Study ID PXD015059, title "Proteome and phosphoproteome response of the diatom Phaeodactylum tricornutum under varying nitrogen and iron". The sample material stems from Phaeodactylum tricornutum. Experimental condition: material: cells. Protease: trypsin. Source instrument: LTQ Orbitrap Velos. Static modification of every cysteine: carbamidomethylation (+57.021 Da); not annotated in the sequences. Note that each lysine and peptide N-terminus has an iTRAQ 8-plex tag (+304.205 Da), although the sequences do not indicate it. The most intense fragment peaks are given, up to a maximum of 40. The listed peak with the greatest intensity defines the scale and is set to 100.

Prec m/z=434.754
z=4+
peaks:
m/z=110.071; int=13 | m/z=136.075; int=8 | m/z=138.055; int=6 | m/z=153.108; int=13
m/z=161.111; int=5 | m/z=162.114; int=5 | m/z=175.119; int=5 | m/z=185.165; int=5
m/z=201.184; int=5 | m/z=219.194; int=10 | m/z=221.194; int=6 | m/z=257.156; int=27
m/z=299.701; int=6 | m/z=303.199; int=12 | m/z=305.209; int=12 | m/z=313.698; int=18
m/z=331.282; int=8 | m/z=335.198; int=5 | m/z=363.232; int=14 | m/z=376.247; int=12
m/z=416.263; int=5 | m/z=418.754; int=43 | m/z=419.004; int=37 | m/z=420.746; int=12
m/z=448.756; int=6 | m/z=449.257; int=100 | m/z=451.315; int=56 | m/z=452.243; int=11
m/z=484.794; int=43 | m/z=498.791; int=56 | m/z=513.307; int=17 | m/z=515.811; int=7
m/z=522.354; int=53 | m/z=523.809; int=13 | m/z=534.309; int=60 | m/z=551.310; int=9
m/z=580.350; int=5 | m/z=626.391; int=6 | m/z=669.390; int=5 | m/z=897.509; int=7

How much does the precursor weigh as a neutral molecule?
The expression (m/z − 1.00728) × 4 evaluates to 1734.987 Da.

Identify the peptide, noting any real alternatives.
{"AHIVDGVAM(+15.99)AK": "99%"}

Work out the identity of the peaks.
451.315  y1
522.354  y2
669.390  y3
335.198  y3++
448.756  y6++
376.247  b1
513.307  b2
257.156  b2++
626.391  b3
313.698  b3++
363.232  b4++
420.746  b5++
897.509  b6
449.257  b6++
498.791  b7++
534.309  b8++
303.199  y3-CH4SO++
418.754  p-CH4SO++++
110.071  imm(H)
305.209  intact tag
419.004  p-CH4SO++++ iso1

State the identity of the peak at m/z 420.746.
Peak m/z 420.746 -> b5++: the first 5 residues (AHIVD), charge 2+.